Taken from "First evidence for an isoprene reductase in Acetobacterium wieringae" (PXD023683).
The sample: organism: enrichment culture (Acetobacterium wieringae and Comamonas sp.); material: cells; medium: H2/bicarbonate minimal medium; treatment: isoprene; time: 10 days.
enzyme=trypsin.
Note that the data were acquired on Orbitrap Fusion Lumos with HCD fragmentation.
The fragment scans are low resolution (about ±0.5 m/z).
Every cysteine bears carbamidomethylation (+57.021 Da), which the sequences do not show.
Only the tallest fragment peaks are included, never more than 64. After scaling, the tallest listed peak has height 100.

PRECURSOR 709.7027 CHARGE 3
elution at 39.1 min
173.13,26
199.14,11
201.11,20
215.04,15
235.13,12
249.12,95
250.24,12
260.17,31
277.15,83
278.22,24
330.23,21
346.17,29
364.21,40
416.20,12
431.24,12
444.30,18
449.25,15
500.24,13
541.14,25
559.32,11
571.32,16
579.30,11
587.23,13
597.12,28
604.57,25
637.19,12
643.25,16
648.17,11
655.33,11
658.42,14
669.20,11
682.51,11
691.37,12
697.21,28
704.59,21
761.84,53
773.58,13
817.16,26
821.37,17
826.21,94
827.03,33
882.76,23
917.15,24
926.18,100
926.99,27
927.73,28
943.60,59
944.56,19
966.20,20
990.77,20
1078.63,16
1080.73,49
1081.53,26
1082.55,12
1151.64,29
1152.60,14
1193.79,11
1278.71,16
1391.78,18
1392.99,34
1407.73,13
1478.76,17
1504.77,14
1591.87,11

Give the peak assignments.
260.17 = y2 | 444.30 = y4 | 559.32 = y5 | 658.42 = y6 | 773.58 = y7 | 943.60 = y9 | 1080.73 = y10 | 541.14 = y10++ | 1151.64 = y11 | 1392.99 = y14 | 697.21 = y14++ | 761.84 = y15++ | 826.21 = y16++ | 882.76 = y17++ | 926.18 = y18++ | 990.77 = y19++ | 277.15 = b2 | 364.21 = b3 | 817.16 = y16-H2O++ | 917.15 = y18-H2O++ | 346.17 = b3-H2O | 249.12 = a2 | 449.25 = a4 | 944.56 = y9 M+1 | 1152.60 = y11 M+1

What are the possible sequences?
FESIEEGALAHGIDVDALIK
Confidence: secure, 99%